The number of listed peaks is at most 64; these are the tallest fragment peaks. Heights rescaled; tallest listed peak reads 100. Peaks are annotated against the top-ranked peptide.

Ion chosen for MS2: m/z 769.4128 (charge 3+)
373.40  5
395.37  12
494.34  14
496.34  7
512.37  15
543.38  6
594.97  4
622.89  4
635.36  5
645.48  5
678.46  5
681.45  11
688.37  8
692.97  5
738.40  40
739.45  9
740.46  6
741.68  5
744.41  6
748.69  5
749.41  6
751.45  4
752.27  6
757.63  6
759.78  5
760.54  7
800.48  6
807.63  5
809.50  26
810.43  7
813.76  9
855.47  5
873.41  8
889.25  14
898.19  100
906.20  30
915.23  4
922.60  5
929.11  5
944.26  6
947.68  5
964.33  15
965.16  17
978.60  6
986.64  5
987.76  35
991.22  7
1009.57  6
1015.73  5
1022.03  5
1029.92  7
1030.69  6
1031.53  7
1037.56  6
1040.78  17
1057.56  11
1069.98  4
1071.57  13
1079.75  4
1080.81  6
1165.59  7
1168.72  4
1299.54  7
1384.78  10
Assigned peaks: y4+ (496.34), y6+ +NA (681.45), y7+ +G (738.40), y8+ +A (809.50), y9+ +I (922.60), y18++ (898.19), y19++ +V (947.68), y20++ +S (991.22), y21++ +V (1040.78), b5+ (512.37), b12+ (1168.72), b13++ +T (635.36), b14+ +D (1384.78), b14++ (692.97), b15++ +I (749.41), b17++ +AG (813.76), b19++ +NA (906.20), b20++ +Y (987.76), y18-H2O++ (889.25), b4-H2O+ (395.37), b5-H2O+ (494.34), b21-H2O++ (1022.03), b22-H2O++ (1071.57), y7+ M+1 (739.45), y8+ M+1 (810.43)
Top candidate: LIVSVPTSNSGITDIAGNAYSVK [almost certain, 99%]
Mods: none
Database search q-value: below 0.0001
Order not fixed by the main ion series: P6-I12, N18-A19, S21-K23

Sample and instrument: The study's record names Bathymodiolus thermophilus and Bathymodiolus azoricus. Experimental condition: material: gill tissue. Peptides were produced with trypsin as the protease. Fragments were measured at unit resolution, so match them within 0.5 m/z.